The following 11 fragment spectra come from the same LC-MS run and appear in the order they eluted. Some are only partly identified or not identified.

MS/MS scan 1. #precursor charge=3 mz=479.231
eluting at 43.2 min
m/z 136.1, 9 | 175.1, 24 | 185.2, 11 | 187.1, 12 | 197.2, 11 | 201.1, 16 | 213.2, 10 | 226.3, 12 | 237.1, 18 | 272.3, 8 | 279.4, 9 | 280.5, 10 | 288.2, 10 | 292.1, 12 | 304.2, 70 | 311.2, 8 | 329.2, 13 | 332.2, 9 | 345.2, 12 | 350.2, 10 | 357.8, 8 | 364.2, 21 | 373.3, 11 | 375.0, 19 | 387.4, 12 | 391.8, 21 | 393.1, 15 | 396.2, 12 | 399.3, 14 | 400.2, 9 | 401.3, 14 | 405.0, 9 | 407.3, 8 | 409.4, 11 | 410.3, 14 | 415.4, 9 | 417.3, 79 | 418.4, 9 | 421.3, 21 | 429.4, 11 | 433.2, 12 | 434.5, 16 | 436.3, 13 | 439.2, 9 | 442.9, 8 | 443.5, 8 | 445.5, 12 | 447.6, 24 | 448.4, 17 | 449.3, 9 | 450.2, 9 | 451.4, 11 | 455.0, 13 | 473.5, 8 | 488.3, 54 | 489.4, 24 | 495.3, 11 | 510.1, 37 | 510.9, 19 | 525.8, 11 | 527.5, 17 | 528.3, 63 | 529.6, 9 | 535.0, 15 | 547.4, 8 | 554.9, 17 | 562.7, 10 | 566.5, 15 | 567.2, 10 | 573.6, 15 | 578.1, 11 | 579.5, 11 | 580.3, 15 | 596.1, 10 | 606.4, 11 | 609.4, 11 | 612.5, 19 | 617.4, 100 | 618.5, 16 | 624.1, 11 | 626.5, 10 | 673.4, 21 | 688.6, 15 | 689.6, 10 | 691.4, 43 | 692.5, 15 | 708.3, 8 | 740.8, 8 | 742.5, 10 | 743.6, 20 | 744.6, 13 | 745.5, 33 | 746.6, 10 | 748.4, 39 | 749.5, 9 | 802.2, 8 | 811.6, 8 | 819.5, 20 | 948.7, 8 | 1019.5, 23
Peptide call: VGGN(+0.98)AGAYGAEALER
Chance of being right: 90%
PTMs: deamidation on N4 | Calculated monoisotopic mass: 1434.6739 Da | Bond coverage: 9 of 14 | Precursor neutral mass: 1434.671 Da
Peak identities: 175.1 y1, 304.2 y2, 417.3 y3, 488.3 y4, 617.4 y5, 745.5 y7, 373.3 y7^2, 455.0 y8^2, 329.2 b4, 528.3 b7, 691.4 b8, 748.4 b9, 819.5 b10, 410.3 b10^2, 1019.5 b12, 510.1 b12^2, 399.3 y3-18, 311.2 b4-18, 136.1 Y immonium, 418.4 y3 iso1, 489.4 y4 iso1, 618.5 y5 iso1, 692.5 b8 iso1, 746.6 y7 iso1, 749.5 b9 iso1

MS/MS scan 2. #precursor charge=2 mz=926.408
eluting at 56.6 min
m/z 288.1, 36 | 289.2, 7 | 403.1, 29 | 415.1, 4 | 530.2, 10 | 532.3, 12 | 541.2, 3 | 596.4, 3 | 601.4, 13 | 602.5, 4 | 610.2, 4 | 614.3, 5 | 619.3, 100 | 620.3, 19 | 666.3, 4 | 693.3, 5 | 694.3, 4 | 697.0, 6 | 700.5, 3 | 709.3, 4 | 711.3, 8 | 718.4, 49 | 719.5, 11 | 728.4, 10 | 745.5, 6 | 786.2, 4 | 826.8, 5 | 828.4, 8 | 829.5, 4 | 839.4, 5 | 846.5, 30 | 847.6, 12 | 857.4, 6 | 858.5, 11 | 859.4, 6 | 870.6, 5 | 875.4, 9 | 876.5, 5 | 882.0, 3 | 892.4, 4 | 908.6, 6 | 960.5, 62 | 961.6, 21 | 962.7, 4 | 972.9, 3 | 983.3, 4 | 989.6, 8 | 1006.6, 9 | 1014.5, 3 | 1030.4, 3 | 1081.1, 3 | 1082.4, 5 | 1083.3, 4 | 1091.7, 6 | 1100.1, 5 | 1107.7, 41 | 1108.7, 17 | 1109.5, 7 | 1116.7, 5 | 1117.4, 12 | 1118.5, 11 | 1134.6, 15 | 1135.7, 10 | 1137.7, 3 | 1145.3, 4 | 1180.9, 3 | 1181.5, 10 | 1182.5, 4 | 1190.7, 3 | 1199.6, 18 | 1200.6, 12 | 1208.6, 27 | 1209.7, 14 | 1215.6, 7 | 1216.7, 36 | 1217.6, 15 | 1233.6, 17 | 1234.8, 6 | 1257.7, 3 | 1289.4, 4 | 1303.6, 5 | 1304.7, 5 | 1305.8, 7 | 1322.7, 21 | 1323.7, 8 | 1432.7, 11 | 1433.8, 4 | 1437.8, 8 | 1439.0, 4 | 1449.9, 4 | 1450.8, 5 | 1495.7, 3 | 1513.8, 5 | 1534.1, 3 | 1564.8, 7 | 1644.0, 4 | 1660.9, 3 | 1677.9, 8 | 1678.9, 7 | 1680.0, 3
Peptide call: AN(+0.98)NNDNTFNQVSEDLR
Chance of being right: 45%
Also possible: ANN(+0.98)NDNTFNQVSEDLR - 30%; ANNN(+0.98)DNTFNQVSEDLR - 20%
Precursor neutral mass: 1850.801 Da
Peak identities (top candidate): 288.1 y2, 403.1 y3, 532.3 y4, 619.3 y5, 718.4 y6, 846.5 y7, 960.5 y8, 1107.7 y9, 1208.6 y10, 1322.7 y11, 1437.8 y12, 415.1 b4, 530.2 b5, 745.5 b7, 892.4 b8, 1006.6 b9, 1134.6 b10, 1233.6 b11, 1564.8 b14, 1677.9 b15, 601.4 y5-18, 828.4 y7-18, 1190.7 y10-18, 728.4 b7-17, 875.4 b8-17, 989.6 b9-17, 1117.4 b10-17, 1215.6 b11-18, 1303.6 b12-17, 1432.7 b13-17, 602.5 y5-18 iso1, 620.3 y5 iso1, 719.5 y6 iso1, 847.6 y7 iso1, 876.5 b8-17 iso1, 961.6 y8 iso1, 1108.7 y9 iso1, 1118.5 b10-17 iso1, 1135.7 b10 iso1, 1209.7 y10 iso1, 1323.7 y11 iso1, 1433.8 b13-17 iso1, 1439.0 y12 iso1, 1678.9 b15 iso1

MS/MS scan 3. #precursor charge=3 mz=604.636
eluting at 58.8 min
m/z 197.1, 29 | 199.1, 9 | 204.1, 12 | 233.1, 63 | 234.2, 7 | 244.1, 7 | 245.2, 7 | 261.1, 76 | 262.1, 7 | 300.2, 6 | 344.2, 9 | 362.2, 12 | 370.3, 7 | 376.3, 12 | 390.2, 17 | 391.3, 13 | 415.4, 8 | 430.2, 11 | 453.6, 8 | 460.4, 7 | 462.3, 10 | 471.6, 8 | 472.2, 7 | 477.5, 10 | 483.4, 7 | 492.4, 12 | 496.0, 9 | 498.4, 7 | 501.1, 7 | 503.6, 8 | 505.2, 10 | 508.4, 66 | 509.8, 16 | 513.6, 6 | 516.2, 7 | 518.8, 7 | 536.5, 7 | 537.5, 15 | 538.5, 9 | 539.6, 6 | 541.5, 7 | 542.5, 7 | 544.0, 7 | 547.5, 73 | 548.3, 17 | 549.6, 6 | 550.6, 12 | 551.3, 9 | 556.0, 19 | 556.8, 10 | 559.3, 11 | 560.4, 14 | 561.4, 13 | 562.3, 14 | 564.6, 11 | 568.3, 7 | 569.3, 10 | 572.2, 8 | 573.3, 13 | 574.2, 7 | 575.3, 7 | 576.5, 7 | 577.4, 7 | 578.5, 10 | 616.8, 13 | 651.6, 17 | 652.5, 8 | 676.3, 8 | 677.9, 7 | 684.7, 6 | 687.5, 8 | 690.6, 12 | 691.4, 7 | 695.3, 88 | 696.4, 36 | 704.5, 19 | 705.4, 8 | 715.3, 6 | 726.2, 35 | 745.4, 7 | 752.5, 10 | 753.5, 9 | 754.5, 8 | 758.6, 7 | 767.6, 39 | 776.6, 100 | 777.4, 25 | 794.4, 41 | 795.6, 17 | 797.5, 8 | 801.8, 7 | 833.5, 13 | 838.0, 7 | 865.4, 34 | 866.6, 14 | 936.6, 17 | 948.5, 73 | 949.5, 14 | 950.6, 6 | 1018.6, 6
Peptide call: M(+15.99)LTAEEK(+57.02)AAVTGFWGK
Chance of being right: 90%
PTMs: oxidation on M1 and carbamidomethylation on K7 | Calculated monoisotopic mass: 1810.8924 Da | Bond coverage: 11 of 15 | Precursor neutral mass: 1810.886 Da
Peak identities: 204.1 y2, 390.2 y3, 695.3 y6, 794.4 y7, 865.4 y8, 936.6 y9, 690.6 y12^2, 726.2 y13^2, 776.6 y14^2, 261.1 b2, 362.2 b3, 562.3 b5, 509.8 b9^2, 559.3 b10^2, 833.5 b15^2, 344.2 b3-18, 233.1 a2, 696.4 y6 iso1, 866.6 y8 iso1

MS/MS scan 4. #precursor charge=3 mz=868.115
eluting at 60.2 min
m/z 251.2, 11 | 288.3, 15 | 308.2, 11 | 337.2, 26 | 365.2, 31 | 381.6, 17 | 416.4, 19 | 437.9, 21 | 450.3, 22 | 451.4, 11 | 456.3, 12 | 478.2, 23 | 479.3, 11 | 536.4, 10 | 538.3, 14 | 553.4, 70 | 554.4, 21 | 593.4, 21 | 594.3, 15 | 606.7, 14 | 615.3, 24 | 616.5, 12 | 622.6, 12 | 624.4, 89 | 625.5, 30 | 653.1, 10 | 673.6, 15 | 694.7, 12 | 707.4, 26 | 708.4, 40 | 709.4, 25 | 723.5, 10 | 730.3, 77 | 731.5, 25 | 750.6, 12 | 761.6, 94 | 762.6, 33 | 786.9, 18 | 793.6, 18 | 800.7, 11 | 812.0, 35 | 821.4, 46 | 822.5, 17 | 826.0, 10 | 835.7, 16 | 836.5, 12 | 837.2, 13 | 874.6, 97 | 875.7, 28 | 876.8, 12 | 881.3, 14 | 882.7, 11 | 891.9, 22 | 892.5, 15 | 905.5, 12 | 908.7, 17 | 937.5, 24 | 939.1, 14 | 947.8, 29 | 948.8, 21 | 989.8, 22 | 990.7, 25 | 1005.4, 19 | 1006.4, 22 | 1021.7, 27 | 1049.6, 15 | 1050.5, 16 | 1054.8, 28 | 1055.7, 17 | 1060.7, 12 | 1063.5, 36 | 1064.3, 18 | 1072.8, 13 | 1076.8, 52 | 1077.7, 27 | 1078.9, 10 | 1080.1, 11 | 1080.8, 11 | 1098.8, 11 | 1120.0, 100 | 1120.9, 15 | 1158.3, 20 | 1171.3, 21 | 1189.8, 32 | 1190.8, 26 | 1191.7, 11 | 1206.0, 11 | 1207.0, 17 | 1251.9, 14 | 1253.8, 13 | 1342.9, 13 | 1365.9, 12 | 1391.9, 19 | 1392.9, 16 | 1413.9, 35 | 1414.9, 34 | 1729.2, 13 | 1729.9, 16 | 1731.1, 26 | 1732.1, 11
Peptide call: unknown
Precursor neutral mass: 2601.323 Da

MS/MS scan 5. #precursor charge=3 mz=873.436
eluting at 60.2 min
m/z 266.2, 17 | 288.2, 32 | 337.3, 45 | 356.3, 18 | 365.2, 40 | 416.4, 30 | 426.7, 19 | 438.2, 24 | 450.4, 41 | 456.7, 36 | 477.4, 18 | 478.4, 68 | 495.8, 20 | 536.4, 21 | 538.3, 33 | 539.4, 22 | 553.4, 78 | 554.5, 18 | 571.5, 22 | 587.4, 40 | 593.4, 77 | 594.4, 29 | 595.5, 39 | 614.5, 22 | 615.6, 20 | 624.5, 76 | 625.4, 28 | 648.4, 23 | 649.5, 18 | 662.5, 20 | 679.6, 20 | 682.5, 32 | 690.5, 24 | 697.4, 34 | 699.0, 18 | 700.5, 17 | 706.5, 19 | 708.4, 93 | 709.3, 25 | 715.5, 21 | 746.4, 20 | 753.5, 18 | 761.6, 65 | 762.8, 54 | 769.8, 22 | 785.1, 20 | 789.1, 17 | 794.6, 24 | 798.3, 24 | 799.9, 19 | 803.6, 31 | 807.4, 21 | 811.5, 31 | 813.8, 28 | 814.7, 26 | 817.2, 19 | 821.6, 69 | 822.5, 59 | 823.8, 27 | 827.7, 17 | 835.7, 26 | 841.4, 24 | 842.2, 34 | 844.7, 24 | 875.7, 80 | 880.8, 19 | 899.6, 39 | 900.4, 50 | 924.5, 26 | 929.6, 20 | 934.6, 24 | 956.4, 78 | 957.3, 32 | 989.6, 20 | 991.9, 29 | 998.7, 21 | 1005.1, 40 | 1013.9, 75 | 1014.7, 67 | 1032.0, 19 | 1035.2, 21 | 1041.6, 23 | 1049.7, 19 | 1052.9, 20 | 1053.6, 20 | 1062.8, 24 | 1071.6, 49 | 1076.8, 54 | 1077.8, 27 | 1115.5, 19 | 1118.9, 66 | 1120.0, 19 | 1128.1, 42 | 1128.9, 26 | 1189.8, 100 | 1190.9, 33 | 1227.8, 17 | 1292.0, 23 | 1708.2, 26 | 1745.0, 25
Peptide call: no peptide assigned
Precursor neutral mass: 2617.286 Da

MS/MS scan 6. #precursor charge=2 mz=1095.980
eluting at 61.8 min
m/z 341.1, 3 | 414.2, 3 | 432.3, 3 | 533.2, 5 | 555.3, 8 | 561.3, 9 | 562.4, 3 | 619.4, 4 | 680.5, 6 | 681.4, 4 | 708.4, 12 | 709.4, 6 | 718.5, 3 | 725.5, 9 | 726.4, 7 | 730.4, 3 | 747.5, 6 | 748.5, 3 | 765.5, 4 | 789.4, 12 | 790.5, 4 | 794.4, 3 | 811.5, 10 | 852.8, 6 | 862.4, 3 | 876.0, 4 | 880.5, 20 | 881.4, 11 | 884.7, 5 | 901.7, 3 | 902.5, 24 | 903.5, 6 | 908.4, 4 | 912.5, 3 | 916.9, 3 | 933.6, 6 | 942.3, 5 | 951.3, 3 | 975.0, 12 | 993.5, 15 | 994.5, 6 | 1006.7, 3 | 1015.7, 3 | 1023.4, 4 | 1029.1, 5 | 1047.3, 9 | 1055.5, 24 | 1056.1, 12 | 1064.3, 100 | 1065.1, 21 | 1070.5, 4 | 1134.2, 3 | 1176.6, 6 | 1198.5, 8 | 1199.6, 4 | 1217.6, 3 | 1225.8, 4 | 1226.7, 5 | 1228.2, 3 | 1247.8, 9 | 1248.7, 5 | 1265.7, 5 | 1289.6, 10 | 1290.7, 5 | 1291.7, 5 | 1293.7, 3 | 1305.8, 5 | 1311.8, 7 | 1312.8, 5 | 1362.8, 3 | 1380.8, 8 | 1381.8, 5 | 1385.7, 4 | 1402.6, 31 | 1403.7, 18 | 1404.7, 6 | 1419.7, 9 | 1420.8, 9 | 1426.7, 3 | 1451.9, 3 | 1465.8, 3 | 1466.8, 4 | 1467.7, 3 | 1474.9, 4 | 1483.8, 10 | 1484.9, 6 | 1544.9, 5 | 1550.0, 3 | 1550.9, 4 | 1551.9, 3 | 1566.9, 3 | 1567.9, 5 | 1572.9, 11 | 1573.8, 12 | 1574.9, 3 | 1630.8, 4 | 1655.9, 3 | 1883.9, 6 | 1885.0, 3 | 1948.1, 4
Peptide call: FFEHFGDLSNADAVM(+15.99)NNPK plus a sodium ion in place of a proton (+21.982 Da), site not determined
Chance of being right: 90%
Precursor neutral mass: 2189.945 Da
Peak identities: 619.4 y5, 718.5 y6, 789.4 y7, 1198.5 y11, 1311.8 y12, 1426.7 y13, 1483.8 y14, 1630.8 y15, 561.3 b4, 708.4 b5, 765.5 b6, 880.5 b7, 993.5 b8, 1265.7 b11, 1402.6 b12, 1572.9 b14, 1293.7 y12-18, 1465.8 y14-18, 1466.8 y14-17, 747.5 b6-18, 862.4 b7-18, 1176.6 b10-18, 1247.8 b11-18, 1385.7 b12-17, 533.2 a4, 680.5 a5, 562.4 b4 iso1, 709.4 b5 iso1, 748.5 b6-18 iso1, 790.5 y7 iso1, 881.4 b7 iso1, 994.5 b8 iso1, 1199.6 y11 iso1, 1312.8 y12 iso1, 1403.7 b12 iso1, 1467.7 y14-17 iso1, 1484.9 y14 iso1, 1573.8 b14 iso1

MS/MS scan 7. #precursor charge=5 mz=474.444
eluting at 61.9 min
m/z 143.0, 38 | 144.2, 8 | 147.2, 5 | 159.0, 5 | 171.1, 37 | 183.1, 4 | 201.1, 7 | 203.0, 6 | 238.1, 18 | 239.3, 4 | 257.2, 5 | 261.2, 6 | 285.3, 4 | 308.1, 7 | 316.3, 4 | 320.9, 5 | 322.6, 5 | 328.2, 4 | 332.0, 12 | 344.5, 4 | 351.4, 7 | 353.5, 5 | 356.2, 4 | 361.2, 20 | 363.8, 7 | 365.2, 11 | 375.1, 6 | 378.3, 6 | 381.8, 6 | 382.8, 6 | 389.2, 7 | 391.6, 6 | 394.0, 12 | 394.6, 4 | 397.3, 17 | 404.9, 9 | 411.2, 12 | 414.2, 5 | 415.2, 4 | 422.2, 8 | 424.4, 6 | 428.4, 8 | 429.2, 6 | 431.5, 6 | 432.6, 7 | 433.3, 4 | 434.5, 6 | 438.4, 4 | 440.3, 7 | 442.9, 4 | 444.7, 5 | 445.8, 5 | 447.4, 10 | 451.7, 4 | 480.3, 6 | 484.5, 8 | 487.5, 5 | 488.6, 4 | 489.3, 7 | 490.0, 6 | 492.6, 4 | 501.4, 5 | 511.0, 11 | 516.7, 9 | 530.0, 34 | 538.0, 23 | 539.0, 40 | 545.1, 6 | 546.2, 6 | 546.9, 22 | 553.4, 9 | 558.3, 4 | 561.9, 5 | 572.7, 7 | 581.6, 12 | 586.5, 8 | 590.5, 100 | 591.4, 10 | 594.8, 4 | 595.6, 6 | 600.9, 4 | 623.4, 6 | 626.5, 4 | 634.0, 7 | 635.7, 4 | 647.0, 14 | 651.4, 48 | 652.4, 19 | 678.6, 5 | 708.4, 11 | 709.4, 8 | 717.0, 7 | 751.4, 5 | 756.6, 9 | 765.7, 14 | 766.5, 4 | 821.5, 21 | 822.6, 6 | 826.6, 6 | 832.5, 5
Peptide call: AVGHLDDLPGTLSDLSDLHAH(+57.02)K
Chance of being right: 30%
Also possible: AVGHLDDLPGTLSDLSDLH(+57.02)AHK - 25%; AVGHLDDLPGTLSDLSD(+57.02)LHAHK - 10%; none of these - 35%
Precursor neutral mass: 2367.184 Da
Peak identities (top candidate): 147.2 y1, 332.0 y5^2, 546.9 y9^2, 590.5 y10^2, 647.0 y11^2, 516.7 y14^3, 171.1 b2, 365.2 b4, 708.4 b7, 821.5 b8, 411.2 b8^2, 539.0 b11^2, 530.0 b11-18^2, 586.5 b12-18^2, 143.0 a2, 822.6 b8 iso1

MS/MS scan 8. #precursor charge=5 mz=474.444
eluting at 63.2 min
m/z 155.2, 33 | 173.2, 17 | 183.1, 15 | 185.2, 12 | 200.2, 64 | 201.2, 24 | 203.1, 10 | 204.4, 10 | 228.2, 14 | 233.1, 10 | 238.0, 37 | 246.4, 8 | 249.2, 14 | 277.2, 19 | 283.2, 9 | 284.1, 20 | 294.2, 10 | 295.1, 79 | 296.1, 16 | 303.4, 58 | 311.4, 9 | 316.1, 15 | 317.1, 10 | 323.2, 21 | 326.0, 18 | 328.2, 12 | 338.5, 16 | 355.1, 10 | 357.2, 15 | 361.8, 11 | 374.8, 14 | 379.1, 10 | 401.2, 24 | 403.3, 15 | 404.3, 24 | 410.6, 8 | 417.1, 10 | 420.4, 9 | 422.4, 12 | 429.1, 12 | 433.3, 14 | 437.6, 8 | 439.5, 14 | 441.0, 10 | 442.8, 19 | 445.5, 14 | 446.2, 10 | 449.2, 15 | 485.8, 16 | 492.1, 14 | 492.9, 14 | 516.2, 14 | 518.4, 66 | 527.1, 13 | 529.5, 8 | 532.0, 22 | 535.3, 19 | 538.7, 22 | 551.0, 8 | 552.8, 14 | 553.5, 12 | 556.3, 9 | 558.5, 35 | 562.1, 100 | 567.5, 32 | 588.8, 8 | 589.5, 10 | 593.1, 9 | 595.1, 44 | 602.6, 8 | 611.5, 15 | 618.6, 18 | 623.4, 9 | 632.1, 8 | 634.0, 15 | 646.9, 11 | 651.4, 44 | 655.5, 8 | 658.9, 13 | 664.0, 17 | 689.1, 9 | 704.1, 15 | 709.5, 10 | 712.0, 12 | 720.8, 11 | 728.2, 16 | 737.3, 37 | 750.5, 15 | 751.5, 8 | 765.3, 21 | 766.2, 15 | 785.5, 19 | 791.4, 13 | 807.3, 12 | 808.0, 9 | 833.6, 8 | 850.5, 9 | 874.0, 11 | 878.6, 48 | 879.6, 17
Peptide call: (+57.02)-AVGHLDDLPGTLSDLSDLHAHK
Chance of being right: 60%
Also possible: AVGH(+57.02)LDDLPGTLSDLSDLHAHK - 10%; none of these - 30%
Precursor neutral mass: 2367.184 Da
Peak identities (top candidate): 284.1 y2, 355.1 y3, 303.4 y5^2, 807.3 y7, 518.4 y9^2, 618.6 y11^2, 228.2 b2, 535.3 b5, 765.3 b7, 878.6 b8, 567.5 b11^2, 558.5 b11-18^2, 200.2 a2, 879.6 b8 iso1

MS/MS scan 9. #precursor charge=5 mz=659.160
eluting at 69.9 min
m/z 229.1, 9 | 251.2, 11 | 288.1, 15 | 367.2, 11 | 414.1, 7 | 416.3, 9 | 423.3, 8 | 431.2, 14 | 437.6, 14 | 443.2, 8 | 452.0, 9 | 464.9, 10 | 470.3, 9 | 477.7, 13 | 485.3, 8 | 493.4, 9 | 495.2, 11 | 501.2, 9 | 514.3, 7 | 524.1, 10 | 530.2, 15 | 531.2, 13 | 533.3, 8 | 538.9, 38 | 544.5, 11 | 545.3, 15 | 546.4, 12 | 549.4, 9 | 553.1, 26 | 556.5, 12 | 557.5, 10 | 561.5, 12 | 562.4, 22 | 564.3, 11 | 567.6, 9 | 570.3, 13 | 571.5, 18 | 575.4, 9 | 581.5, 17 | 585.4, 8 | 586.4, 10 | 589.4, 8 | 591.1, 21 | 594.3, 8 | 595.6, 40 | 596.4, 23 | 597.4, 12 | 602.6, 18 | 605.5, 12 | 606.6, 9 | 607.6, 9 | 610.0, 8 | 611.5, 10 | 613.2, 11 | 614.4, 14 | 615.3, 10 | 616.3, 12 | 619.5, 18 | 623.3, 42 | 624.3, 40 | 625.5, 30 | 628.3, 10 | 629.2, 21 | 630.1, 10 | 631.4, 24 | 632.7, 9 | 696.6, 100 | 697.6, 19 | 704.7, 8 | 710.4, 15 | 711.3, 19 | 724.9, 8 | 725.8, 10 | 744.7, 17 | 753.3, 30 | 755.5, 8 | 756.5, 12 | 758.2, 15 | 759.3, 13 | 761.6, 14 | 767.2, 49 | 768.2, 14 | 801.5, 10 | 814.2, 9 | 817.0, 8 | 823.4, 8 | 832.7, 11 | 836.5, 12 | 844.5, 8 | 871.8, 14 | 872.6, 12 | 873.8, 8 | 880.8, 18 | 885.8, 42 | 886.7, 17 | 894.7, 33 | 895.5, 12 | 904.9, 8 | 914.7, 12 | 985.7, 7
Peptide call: VAAALTK(+57.02)AVGHLDDLPGTLSDLSDLHAHKLR
Chance of being right: 15%
Also possible: (+57.02)-VAAALTKAVGHLDDLPGTLSDLSDLHAHKLR - 10%; VAAALTKAVGH(+57.02)LDDLPGTLSDLSDLHAHKLR - 5%; none of these - 70%
Precursor neutral mass: 3290.764 Da
Peak identities (top candidate): 288.1 y2, 416.3 y3, 761.6 y6, 696.6 y12^2, 767.2 b15^2, 894.7 b18^2, 885.8 b18-18^2, 538.9 b11^2 or y9^2, 595.6 b12^2 or y10^2

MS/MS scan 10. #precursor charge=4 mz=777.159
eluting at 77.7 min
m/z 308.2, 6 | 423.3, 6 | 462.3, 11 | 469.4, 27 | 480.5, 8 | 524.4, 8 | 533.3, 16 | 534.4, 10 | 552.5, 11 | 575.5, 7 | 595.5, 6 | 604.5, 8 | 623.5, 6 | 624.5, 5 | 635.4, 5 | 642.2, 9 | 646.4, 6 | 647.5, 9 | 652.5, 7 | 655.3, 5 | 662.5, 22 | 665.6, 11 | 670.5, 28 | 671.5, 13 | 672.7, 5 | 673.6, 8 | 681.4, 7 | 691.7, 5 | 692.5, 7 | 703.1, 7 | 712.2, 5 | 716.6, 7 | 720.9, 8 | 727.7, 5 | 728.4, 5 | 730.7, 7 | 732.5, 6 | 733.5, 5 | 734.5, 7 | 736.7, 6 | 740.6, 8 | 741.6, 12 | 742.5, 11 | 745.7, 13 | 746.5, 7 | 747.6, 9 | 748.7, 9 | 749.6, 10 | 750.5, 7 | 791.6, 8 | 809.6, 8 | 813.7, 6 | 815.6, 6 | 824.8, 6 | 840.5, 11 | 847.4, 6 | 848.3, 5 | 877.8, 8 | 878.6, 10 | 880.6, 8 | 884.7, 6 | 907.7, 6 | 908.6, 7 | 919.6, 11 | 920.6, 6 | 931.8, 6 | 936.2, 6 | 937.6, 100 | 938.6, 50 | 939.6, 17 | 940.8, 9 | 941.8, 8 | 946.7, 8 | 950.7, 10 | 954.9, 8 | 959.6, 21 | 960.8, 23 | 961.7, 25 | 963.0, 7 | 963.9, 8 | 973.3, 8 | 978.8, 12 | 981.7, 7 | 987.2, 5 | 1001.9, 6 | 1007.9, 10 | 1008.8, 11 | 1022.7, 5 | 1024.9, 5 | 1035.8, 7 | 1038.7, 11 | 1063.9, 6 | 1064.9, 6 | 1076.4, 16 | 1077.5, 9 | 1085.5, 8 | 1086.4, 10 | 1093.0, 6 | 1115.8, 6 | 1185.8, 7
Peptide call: LLSHTLLVTLAC(+57.02)HLPNDFTPAVHASLDK with a sodium ion in place of a proton (+21.982 Da) (unlocalised)
Chance of being right: 90%
Precursor neutral mass: 3104.607 Da
Peak identities: 462.3 y4, 533.3 y5, 670.5 y6, 840.5 y8, 937.6 y9, 469.4 y9^2, 1038.7 y10, 1185.8 y11, 552.5 b5, 665.6 b6, 877.8 b8, 978.8 b9, 652.5 y6-18, 919.6 y9-18, 647.5 b6-18, 1076.4 b19-18^2, 960.8 b9-18 or y26^3, 671.5 y6 iso1, 938.6 y9 iso1

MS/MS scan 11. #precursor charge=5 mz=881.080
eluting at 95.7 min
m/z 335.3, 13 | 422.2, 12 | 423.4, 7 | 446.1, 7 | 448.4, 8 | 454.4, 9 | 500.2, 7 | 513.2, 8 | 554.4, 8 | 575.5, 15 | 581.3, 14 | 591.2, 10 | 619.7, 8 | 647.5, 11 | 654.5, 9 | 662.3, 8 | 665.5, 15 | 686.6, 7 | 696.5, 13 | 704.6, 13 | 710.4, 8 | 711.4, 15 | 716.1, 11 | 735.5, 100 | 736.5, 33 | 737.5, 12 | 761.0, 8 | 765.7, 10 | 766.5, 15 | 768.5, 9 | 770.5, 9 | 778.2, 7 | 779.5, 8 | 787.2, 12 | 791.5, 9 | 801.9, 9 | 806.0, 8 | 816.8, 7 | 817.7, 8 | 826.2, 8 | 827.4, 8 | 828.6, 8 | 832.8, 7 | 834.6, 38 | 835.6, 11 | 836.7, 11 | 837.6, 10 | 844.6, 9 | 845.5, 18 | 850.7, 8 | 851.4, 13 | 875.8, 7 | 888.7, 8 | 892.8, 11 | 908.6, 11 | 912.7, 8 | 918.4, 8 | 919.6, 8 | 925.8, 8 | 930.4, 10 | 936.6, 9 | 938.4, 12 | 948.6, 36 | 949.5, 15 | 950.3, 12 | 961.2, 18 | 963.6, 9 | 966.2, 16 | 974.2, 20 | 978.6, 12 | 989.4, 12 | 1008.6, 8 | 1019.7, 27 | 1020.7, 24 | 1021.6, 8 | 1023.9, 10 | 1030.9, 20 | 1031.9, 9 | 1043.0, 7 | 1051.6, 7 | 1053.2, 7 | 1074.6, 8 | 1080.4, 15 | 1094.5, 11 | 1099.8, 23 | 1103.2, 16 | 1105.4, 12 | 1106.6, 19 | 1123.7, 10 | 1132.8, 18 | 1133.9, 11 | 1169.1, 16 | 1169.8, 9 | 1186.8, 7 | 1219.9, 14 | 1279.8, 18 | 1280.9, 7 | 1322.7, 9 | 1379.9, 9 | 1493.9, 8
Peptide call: unidentified
Precursor neutral mass: 4400.364 Da

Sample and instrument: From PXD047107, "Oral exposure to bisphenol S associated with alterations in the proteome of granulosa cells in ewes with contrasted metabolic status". The sample comes from Ovis aries. The study examines how chronic oral bisphenol S exposure (0 or 50 µg/kg/day) affects the granulosa cell proteome of ewes on restricted or well-fed diets, in a 2x2 design with 4 pooled biological replicates per group. Proteins were proteolysed with trypsin. Mass spectrometer used: LTQ Orbitrap Velos. MS2 resolution: low (0.5 m/z tolerance).